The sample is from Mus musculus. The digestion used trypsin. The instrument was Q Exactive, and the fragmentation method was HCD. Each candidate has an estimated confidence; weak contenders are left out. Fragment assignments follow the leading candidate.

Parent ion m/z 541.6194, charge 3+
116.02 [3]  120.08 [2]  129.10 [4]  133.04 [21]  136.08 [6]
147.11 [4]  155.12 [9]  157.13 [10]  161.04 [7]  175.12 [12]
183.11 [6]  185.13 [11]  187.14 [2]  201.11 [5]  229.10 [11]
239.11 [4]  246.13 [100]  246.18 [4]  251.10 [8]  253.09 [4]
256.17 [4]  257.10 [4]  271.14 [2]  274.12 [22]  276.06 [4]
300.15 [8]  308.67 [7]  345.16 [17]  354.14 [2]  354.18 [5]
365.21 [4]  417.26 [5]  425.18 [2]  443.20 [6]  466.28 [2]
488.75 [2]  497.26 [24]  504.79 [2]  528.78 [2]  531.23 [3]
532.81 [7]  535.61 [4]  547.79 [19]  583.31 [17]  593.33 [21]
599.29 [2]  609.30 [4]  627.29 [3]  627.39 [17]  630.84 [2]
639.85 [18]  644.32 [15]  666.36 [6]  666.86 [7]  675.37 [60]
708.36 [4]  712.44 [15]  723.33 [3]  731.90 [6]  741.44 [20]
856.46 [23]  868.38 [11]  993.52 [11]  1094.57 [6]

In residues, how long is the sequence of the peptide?
Its length is 13 residues.

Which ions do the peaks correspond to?
175.12 y1, 417.26 y2, 627.39 y4, 741.44 y5, 856.46 y6, 993.52 y7, 497.26 y7 2+, 1094.57 y8, 547.79 y8 2+, 583.31 y9 2+, 639.85 y10 2+, 675.37 y11 2+, 731.90 y12 2+, 274.12 b2, 345.16 b3, 488.75 y7-NH3 2+, 630.84 y10-H2O 2+, 666.36 y11-H2O 2+, 666.86 y11-NH3 2+, 133.04 a1, 246.13 a2, 535.61 prec-H2O 3+, 157.13 int LA-CO, 185.13 int LA, 239.11 int TH, 253.09 int HD, 256.17 int ALA, 354.14 int THD, 425.18 int ATHD

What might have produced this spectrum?
C[Carbamidomethyl]LALATHDNPLK[GG]R
ID confidence: 0.99
Next best: none

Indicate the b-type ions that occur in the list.
b2 and b3.